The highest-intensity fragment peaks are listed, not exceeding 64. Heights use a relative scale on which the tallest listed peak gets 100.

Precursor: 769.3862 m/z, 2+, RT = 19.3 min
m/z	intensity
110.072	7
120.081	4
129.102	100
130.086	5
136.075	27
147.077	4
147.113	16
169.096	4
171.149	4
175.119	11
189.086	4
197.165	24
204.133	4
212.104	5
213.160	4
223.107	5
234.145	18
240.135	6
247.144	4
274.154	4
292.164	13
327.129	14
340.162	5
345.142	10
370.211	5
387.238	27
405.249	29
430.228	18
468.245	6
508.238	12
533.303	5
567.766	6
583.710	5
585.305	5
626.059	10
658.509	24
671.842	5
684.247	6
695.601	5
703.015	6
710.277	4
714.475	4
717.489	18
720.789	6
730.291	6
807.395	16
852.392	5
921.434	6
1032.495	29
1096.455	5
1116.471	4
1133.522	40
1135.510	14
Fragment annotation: y1-H2O (129.10), y1-NH3 (130.09), Imm-Y (136.08), y1 (147.11), y2 (234.15), b2-H2O (274.15), b2 (292.16), int(PDN) (327.13), int(PNQ) (340.16), b3-H2O (387.24), b3 (405.25), y4 (468.25), y7 (807.40), y8 (921.43), y10 (1133.52)
Assignment: KYLPDNPNQYASK
Reliability: 99%
Matched intensity: 52%; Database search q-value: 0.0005; Observed mass: 1536.758 Da

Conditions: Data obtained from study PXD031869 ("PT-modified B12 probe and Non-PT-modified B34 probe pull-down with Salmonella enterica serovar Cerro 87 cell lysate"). The sample was taken from Salmonella enterica subsp. enterica serovar Cerro. Sample details: strain: Cerro 87; material: cell lysate pull-down; medium: LB; treatment: PT-modified DNA probe B12 pull-down. enzyme=trypsin. Measurements were performed with Q Exactive as the instrument.